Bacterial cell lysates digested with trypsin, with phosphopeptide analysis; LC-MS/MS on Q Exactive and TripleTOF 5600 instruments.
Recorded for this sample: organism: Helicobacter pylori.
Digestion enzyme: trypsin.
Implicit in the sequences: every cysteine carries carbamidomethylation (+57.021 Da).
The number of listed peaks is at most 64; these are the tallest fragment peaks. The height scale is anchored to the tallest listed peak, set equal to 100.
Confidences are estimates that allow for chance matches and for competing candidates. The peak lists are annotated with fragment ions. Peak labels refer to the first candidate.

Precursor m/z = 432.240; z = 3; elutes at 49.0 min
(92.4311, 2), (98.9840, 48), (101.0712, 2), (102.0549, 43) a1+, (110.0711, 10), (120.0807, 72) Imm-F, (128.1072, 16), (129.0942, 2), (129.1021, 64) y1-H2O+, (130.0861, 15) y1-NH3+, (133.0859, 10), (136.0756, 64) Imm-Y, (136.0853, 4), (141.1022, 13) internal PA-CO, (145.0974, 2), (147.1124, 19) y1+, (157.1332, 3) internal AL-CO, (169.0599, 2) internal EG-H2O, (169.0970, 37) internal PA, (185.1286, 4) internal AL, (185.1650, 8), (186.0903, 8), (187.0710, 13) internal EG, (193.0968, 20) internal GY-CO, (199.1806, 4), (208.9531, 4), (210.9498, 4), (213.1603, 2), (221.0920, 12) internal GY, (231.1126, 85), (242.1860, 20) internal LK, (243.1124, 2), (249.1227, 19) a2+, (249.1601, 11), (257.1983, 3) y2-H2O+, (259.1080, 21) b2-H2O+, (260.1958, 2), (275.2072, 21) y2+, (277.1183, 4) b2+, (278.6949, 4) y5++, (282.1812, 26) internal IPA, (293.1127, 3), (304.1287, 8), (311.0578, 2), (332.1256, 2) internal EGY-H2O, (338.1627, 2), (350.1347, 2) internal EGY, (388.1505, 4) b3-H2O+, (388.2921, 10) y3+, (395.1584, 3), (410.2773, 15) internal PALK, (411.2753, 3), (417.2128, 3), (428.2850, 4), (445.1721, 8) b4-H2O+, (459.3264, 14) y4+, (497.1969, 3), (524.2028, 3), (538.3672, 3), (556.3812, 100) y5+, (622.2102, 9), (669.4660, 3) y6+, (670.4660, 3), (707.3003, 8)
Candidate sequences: {"EFEGYIPALKK": "99%"}
Calculated mass: 1293.6969 Da; Matched intensity: 70%; Backbone bonds with an ion: 7 of 10; Observed mass: 1293.698 Da